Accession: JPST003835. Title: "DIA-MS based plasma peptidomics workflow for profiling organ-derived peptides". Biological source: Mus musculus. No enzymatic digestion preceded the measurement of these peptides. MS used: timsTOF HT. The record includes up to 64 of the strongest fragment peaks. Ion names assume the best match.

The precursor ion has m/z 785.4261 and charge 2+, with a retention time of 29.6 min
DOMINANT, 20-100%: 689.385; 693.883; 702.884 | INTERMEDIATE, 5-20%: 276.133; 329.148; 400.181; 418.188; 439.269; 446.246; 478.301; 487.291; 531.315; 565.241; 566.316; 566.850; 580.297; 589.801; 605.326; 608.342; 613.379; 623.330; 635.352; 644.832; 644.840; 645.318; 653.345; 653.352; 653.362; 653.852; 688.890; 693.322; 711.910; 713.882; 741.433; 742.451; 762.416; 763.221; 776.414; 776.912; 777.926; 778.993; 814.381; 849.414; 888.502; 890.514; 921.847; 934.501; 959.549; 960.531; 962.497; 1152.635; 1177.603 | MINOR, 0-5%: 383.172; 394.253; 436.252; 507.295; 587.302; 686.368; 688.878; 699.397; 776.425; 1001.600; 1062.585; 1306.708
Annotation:
y4 507.295
y5 +T 608.342
y7++ +RI 439.269
y9 +FQ 1152.635
b5 418.188
b7 +FQ 693.322
b8 +R 849.414
b9 +I 962.497
b11 +TN 1177.603
b12++ +K 653.352
b13++ +V 702.884
y11-H2O 1306.708
y12-H2O++ 689.385
b4-H2O 329.148
b5-H2O 400.181
b11-H2O++ 580.297
b12-NH3++ 644.832
b13-H2O++ 693.883
precursor-H2O++ 776.414
precursor-NH3++ 776.912
internal-FQ 276.133
Call: SSATAFQRITNKVF, almost certain, 99%
Modifications: none; Monoisotopic mass: 1568.8311 Da; Precursor mass error: +4.2 ppm; Intensity explained: 47%; Backbone bonds with an ion: 8 of 13; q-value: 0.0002; Source protein: Microsomal glutathione S-transferase 1 (Mgst1, Q91VS7); Location: 31-44; Taxon: Mus musculus; Stretches of unproven order: S1-A5, F6-Q7